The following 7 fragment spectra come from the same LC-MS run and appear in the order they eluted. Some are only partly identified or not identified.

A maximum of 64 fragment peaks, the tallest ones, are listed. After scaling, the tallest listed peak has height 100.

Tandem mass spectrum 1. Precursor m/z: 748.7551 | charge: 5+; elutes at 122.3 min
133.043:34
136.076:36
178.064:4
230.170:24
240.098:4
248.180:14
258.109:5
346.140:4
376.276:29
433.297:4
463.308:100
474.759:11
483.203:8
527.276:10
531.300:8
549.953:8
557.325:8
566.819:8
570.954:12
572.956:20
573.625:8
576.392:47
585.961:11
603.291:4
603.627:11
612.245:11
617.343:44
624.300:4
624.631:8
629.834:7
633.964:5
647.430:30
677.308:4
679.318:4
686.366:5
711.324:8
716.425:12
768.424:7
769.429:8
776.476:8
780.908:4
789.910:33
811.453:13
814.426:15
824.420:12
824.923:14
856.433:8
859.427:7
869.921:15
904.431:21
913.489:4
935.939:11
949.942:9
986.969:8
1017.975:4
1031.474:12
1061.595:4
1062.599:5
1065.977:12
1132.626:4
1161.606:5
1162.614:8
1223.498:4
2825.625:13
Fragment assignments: 376.276 y1 +K(+229.16) | 463.308 y2 +S | 576.392 y3 +I | 647.430 y4 +A | 776.476 y5 +E | 1161.606 y8 +PC(+57.02)Q | 629.834 y9++ +P | 811.453 b5 | 474.759 b6++ +H | 1061.595 b7 +L | 531.300 b7++ | 1132.626 b8 +A | 566.819 b8++ | 483.203 int(PPC(+57.02)Q) | 612.245 int(PPC(+57.02)QE) | 677.308 int(PPPPC(+57.02)Q) | 133.043 imm(C(cam)) | 136.076 imm(Y) | 230.170 tag ion | 1062.599 b7 iso1 | 1162.614 y8 iso1
Matches:
* (+229.16)-TLTHEHLAM(+15.99)TFDC(+57.02)C(+57.02)YC(+57.02)PPPPC(+57.02)QEAISK(+229.16) at M+2, weak, 50%
* (+229.16)-TLTHEHLAMTFDC(+57.02)C(+57.02)YC(+57.02)PP(+15.99)PPC(+57.02)QEAISK(+229.16) at M+2, very weak, 30%
* (+229.16)-TLTHEHLAMTFDC(+57.02)C(+57.02)YC(+57.02)P(+15.99)PPPC(+57.02)QEAISK(+229.16) at M+2, very weak, 5%
Positional isomers that this scan does not fully resolve.
Source protein: N-acetyltaurine hydrolase (PTER, Q96BW5); Measured neutral mass: 3738.739 Da (M+2 peak)

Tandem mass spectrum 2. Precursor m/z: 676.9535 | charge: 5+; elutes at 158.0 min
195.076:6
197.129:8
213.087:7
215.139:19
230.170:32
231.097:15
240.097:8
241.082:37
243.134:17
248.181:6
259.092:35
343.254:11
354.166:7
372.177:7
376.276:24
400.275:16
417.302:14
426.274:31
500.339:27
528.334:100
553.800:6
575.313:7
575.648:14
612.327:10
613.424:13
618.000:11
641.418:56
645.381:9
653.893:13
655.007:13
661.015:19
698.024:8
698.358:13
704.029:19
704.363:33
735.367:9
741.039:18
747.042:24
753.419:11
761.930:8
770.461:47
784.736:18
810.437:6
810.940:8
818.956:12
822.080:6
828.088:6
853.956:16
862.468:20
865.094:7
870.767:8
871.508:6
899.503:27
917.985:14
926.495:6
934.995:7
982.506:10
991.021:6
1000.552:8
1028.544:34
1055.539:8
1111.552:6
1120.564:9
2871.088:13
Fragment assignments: 376.276 y1 +K(+229.16) | 426.274 y4++ +RYR | 653.893 y8++ | 761.930 y10++ +SE | 818.956 y11++ +N | 862.468 y12++ +S | 575.313 y12+++ | 926.495 y13++ +Q | 618.000 y13+++ | 991.021 y14++ +E | 661.015 y14+++ | 1055.539 y15++ +E | 704.029 y15+++ | 747.042 y16+++ +E | 784.736 y17+++ +L | 870.767 y19+++ +EE | 343.254 b1 +(+229.16)-L | 400.275 b2 +G | 528.334 b3 +Q | 641.418 b4 +L | 770.461 b5 +E | 899.503 b6 +E | 1028.544 b7 +E | 645.381 y8-NH3++ | 753.419 y10-NH3++ | 810.437 y11-NH3++ | 853.956 y12-NH3++ | 917.985 y13-NH3++ | 982.506 y14-NH3++ | 1111.552 y16-NH3++ | 500.339 a3 | 613.424 a4 | 871.508 a6 | 1000.552 a7 | 215.139 int(LE-CO) | 231.097 int(EE-CO) | 241.082 int(EE-H2O) | 243.134 int(LE) | 259.092 int(EE) | 354.166 int(LEE-H2O) | 372.177 int(LEE) | 230.170 tag ion | 575.648 y12+++ iso1 | 704.363 y15+++ iso1 | 810.940 y11-NH3++ iso1
Matches:
* (+229.16)-LGQLEEELEEEQSNSELLNDRYRK(+229.16) at M+1, very strong, 99%
Molecular formula: C138[13C]8H237N37[15N]2O52; Source protein: Myosin-14 (MYH14, Q7Z406); Measured neutral mass: 3379.731 Da (M+1 peak)

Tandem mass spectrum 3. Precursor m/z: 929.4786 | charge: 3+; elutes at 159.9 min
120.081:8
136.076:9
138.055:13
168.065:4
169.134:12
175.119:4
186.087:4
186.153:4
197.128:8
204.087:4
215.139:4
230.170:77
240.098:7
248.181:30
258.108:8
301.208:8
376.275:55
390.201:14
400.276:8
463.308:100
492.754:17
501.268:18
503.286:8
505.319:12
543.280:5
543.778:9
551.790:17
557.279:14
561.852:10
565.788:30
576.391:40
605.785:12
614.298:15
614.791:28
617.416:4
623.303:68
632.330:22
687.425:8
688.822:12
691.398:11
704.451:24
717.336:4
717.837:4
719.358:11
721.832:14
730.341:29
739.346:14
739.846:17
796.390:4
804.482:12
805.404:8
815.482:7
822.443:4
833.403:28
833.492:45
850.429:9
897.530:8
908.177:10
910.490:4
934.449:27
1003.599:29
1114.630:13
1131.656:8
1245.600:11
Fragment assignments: 376.275 y1 +K(+229.16) | 463.308 y2 +S | 576.391 y3 +I | 704.451 y4 +Q | 833.492 y5 +E | 1003.599 y7 +GI | 1131.656 y8 +Q | 390.201 b1 +(+229.16)-C(+57.02) | 503.286 b2 +I | 632.330 b3 +E | 719.358 b4 +S | 833.403 b5 +N | 687.425 y4-NH3 | 815.482 y5-H2O | 1114.630 y8-NH3 | 1245.600 b9-CH4SO | 805.404 a5 | 230.170 tag ion
Matches:
* (+229.16)-C(+57.02)IESNM(+15.99)LTDMTLQGIEQISK(+229.16) at M+1, moderate, 75%
* (+229.16)-C(+57.02)IESNMLTDM(+15.99)TLQGIEQISK(+229.16) at M+1, very weak, 25%
Positional isomers that this scan does not fully resolve.
Source protein: DNA-directed RNA polymerase II subunit RPB1 (POLR2A, P24928); Measured neutral mass: 2785.414 Da (M+1 peak)

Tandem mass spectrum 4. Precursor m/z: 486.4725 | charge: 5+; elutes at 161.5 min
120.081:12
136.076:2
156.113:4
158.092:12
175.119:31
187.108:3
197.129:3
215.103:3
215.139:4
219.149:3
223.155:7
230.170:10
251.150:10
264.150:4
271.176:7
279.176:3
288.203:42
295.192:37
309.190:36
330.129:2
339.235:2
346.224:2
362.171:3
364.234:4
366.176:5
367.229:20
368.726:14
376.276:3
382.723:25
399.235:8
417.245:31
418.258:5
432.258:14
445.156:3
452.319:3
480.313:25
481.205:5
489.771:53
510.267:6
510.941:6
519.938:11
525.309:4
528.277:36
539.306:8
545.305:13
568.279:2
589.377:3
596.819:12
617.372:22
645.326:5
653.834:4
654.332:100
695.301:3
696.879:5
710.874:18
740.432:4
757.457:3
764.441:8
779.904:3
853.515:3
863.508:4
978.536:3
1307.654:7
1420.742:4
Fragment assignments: 175.119 y1 +R | 288.203 y2 +L | 417.245 y3 +E | 545.305 y4 +Q | 757.457 y6 +IV | 367.229 b1 +(+229.16)-H | 480.313 b2 +L | 617.372 b3 +H | 309.190 b3++ | 764.441 b4 +F | 382.723 b4++ | 863.508 b5 +V | 432.258 b5++ | 978.536 b6 +D | 489.771 b6++ | 539.306 b7++ +V | 596.819 b8++ +D | 1307.654 b9 +D | 654.332 b9++ | 1420.742 b10 +L | 710.874 b10++ | 519.938 b11+++ +H | 158.092 y1-NH3 | 271.176 y2-NH3 | 399.235 y3-H2O | 528.277 y4-NH3 | 264.150 y4-H2O++ | 740.432 y6-NH3 | 853.515 y7-NH3 | 645.326 b9-H2O++ | 339.235 a1 | 452.319 a2 | 589.377 a3 | 187.108 int(VD-CO) | 215.103 int(VD) | 223.155 int(LH-CO) | 251.150 int(LH) | 330.129 int(DVD) | 362.171 int(FVD) | 364.234 int(LHI) | 366.176 int(DLH) | 445.156 int(DVDD) | 481.205 int(DDLH) | 120.081 imm(F) | 230.170 tag ion
Matches:
* (+229.16)-HLHFVDVDDLHIIVQELR at M+1, very strong, 99%
Molecular formula: C108[13C]4H176N29[15N]O30; Source protein: von Willebrand factor A domain-containing protein 1 (VWA1, Q6PCB0); Measured neutral mass: 2427.326 Da (M+1 peak)

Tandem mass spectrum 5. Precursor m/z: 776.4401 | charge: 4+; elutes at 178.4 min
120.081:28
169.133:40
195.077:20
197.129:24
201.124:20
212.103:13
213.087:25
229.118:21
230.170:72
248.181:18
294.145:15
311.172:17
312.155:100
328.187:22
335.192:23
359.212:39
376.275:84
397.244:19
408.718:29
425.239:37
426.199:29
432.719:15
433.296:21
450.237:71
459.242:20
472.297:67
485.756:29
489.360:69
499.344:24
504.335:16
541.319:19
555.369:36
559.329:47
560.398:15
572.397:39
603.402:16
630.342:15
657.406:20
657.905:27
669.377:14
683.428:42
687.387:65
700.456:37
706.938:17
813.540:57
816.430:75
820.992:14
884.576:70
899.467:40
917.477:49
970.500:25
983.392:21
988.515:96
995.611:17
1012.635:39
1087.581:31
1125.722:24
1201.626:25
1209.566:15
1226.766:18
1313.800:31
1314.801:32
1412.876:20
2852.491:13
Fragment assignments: 376.275 y1 +K(+229.16) | 489.360 y2 +L | 359.212 b1 +(+229.16)-E | 472.297 b2 +I | 559.329 b3 +S | 687.387 b4 +Q | 816.430 b5 +E | 917.477 b6 +T | 988.515 b7 +A | 1087.581 b8 +V | 1201.626 b9 +N | 572.397 y3-CH4SO | 700.456 y4-CH4SO | 813.540 y5-CH4SO | 884.576 y6-CH4SO | 1012.635 y7-CH4SO | 1125.722 y8-CH4SO | 1226.766 y9-CH4SO | 1313.800 y10-CH4SO | 1412.876 y11-CH4SO | 541.319 b3-H2O | 669.377 b4-H2O | 899.467 b6-H2O | 970.500 b7-H2O | 311.172 int(VNP) | 312.155 int(PVD) | 328.187 int(VDI) | 425.239 int(PVDI) | 426.199 int(NPVD) | 230.170 tag ion | 1314.801 y10-CH4SO iso1
Matches:
* (+229.16)-EISQETAVNPVDIVSTLQALQM(+15.99)LK(+229.16) at M+1, moderate, 80%
* (+229.16)-EISQETAVNP(+15.99)VDIVSTLQALQMLK(+229.16) at M+1, very weak, 5%
Positional isomers that this scan does not fully resolve.
Source protein: Histone acetyltransferase KAT7 (KAT7, O95251); Measured neutral mass: 3101.731 Da (M+1 peak)

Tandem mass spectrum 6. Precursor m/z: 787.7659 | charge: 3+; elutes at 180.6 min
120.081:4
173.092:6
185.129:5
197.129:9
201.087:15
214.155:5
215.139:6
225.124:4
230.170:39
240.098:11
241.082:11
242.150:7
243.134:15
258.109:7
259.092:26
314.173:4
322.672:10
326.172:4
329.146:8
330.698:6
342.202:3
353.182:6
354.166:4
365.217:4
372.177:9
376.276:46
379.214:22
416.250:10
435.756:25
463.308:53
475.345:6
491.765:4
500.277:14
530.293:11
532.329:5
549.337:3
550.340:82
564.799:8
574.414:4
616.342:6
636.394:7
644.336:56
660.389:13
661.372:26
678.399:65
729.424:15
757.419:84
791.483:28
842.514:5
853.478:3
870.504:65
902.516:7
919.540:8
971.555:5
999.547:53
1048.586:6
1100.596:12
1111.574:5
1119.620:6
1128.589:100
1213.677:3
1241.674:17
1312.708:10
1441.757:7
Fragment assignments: 376.276 y1 +K(+229.16) | 463.308 y2 +S | 550.340 y3 +S | 678.399 y4 +Q | 791.483 y5 +L | 919.540 y6 +Q | 1048.586 y7 +E | 1119.620 y8 +A | 416.250 b1 +(+229.16)-W | 530.293 b2 +N | 644.336 b3 +N | 757.419 b4 +L | 870.504 b5 +L | 999.547 b6 +E | 1128.589 b7 +E | 1241.674 b8 +I | 1312.708 b9 +A | 1441.757 b10 +E | 532.329 y3-H2O | 660.389 y4-H2O | 661.372 y4-NH3 | 330.698 y4-H2O++ | 902.516 y6-NH3 | 853.478 b5-NH3 | 616.342 a3 | 729.424 a4 | 842.514 a5 | 971.555 a6 | 1100.596 a7 | 1213.677 a8 | 173.092 int(AE-CO) | 185.129 int(IA) | 201.087 int(AE) | 214.155 int(QL-CO) | 215.139 int(LE-CO) | 225.124 int(LE-H2O) | 240.098 int(EQ-H2O) | 241.082 int(EE-H2O) | 242.150 int(QL) | 243.134 int(LE) | 258.109 int(EQ) | 259.092 int(EE) | 314.173 int(EIA) | 329.146 int(AEQ) | 354.166 int(LEE-H2O) | 372.177 int(LEE) | 230.170 tag ion
Matches:
* (+229.16)-WNNLLEEIAEQLQSSK(+229.16) at M+1, very strong, 99%
Molecular formula: C99[13C]8H172N24[15N]2O33; Source protein: Nesprin-1 (SYNE1, Q8NF91); Measured neutral mass: 2360.276 Da (M+1 peak)

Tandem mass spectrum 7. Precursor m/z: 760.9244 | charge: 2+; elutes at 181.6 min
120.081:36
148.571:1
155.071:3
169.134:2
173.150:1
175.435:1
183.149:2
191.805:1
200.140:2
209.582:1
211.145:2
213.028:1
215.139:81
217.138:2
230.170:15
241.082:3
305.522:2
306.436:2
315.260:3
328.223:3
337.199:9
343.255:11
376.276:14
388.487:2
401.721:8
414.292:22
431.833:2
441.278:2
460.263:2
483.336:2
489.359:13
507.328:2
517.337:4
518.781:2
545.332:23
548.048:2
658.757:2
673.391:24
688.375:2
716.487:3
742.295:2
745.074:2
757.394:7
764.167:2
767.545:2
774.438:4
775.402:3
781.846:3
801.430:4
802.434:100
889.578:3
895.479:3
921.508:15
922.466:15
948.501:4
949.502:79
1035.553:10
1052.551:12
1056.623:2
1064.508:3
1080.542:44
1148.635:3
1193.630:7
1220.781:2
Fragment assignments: 215.139 y2 +PV | 328.223 y3 +L | 343.255 b1 +(+229.16)-L | 414.292 b2 +A | 545.332 b3 +M | 673.391 b4 +Q | 802.434 b5 +E | 949.502 b6 +F | 1080.542 b7 +M | 1193.630 b8 +I | 315.260 a1 | 517.337 a3 | 774.438 a5 | 921.508 a6 | 1052.551 a7 | 183.149 int(LP-CO) | 211.145 int(LP) | 120.081 imm(F) | 230.170 tag ion
Matches:
* (+229.16)-LAMQEFMILPV, very strong, 99%
Molecular formula: C68[13C]4H118N13[15N]O17S2; Measured neutral mass: 1519.834 Da

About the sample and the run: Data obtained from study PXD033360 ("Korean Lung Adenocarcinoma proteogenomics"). Sample origin: Homo sapiens. Sample conditions: material: lung tissue; clinical group: never-smoker lung adenocarcinoma without EGFR or ALK alteration; extract: tryptic peptides, high-pH reversed-phase fraction, global proteome; fraction: 19. Cleavage enzyme: trypsin. Spectra were acquired by HCD fragmentation; the instrument was Q Exactive.